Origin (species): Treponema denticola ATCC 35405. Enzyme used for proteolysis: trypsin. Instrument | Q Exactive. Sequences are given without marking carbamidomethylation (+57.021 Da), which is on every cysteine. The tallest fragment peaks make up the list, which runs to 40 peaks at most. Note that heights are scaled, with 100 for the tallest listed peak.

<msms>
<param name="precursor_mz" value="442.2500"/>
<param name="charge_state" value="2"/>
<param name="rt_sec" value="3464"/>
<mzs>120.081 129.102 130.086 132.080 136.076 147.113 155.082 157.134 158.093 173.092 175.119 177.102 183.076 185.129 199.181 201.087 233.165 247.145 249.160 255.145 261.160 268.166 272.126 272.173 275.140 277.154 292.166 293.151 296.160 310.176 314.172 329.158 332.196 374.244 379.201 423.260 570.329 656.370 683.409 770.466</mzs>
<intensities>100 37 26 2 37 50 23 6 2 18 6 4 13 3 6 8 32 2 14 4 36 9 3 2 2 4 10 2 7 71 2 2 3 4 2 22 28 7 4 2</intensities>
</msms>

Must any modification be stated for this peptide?
Nope.

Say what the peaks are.
y1 147.113, y2 310.176, y3 423.260, y4 570.329, y5 683.409, b2 201.087, b3 314.172, y1-H2O 129.102, y1-NH3 130.086, y2-H2O 292.166, y2-NH3 293.151, y4-NH3 2+ 277.154, b2-H2O 183.076, b3-H2O 296.160, a2 173.092, internal AI-CO 157.134, internal AI 185.129, internal IF-CO 233.165, internal IF 261.160, internal AIF 332.196, internal IFL 374.244, immonium F 120.081, immonium Y 136.076

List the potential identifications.
1) EAIFLYK (99%)

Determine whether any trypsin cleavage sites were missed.
There are none.

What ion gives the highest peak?
mz=120.081; ion=immonium F; description=the immonium ion of phenylalanine